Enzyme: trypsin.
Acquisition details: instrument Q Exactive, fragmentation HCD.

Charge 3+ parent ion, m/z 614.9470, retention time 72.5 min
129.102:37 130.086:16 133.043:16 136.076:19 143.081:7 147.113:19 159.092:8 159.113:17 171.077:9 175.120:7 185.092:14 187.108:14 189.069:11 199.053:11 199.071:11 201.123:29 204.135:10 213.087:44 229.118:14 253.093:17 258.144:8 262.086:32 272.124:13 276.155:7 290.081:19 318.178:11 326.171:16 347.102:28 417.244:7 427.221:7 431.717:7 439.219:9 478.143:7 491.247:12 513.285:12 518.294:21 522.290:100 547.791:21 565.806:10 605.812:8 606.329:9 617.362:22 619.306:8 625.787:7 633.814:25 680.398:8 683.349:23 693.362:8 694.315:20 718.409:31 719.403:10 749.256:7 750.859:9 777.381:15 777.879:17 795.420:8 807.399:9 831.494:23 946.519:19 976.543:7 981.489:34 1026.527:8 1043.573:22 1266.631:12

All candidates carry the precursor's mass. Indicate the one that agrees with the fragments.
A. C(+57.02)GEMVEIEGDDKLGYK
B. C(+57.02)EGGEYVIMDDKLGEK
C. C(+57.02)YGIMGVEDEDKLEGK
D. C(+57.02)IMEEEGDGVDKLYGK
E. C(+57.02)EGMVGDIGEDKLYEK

Choose E, C(+57.02)EGMVGDIGEDKLYEK. Matching the b and y ions to the spectrum gives 6 for A, 5 for B, 2 for C, 2 for D and 16 for E.

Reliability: 0.99
Interpreted peaks: 129.102 y1-H2O+; 130.086 y1-NH3+; 133.043 a1+; 136.076 Y immonium; 147.113 y1+; 258.144 y2-H2O+; 262.086 a2+; 272.124 int VGD; 276.155 y2+; 290.081 b2+; 347.102 b3+; 439.219 y3+; 478.143 b4+; 491.247 y8++; 547.791 y9++; 633.814 y11++; 680.398 y5+; 683.349 y12++; 749.256 b7+; 777.381 y14++; 777.879 y14++ 13C; 795.420 y6+; 981.489 y8+; 1266.631 y11+
Apparently also in the isolation window: VSPDLTVTVNGK, charge 2, m/z 615.34; its peaks: 187.108 b2+; 204.135 y2+; 318.178 y3+; 417.244 y4+; 518.294 y5+; 617.362 y6+; 718.409 y7+; 831.494 y8+; 946.519 y9+; 1043.573 y10+